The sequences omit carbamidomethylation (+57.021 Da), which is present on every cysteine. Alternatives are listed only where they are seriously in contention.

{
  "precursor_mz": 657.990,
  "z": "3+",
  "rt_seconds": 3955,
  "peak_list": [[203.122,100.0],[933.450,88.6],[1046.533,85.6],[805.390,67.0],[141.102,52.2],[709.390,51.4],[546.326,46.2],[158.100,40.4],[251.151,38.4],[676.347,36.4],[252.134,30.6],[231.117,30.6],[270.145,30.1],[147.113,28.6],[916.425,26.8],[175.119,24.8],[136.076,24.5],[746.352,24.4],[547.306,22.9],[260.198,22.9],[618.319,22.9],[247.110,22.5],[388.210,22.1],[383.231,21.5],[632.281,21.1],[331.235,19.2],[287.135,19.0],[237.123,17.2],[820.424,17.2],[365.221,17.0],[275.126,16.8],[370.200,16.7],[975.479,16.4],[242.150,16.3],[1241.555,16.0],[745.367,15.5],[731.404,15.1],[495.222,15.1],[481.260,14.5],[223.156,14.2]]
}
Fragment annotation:
m/z 147.113: y1 +K
m/z 260.198: y2 +L
m/z 331.235: y3 +A
m/z 546.326: y5 +SQ
m/z 709.390: y6 +Y
m/z 1241.555: y10
m/z 746.352: y12^2 +HL
m/z 231.117: b2 +MV
m/z 481.260: b4 +IH
m/z 618.319: b5 +H
m/z 731.404: b6 +L
m/z 975.479: b8 +ED
m/z 632.281: b10^2 +CQ
m/z 820.424: y7-NH3
m/z 203.122: a2
m/z 287.135: int(SQA)
m/z 388.210: int(IHH)
m/z 495.222: int(HLED)
m/z 136.076: imm. Y
Match: MVIHHLEDCQYSQALK
ID confidence: 99%
Modified residues: only the fixed ones | Theoretical neutral mass: 1970.9343 Da | Backbone bonds with an ion: 10 of 15 | Precursor neutral mass: 1970.948 Da | Order taken from the database: M1-V2, I3-H4, E7-D8, C9-Q10, S12-Q13

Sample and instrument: Sample organism: Homo sapiens. Sample details: material: colon mucosa biopsy (sigmoid); clinical group: healthy control; method: nanoLC C18, Q Exactive Plus, positive DDA, label-free. MS/MS fragmentation: HCD.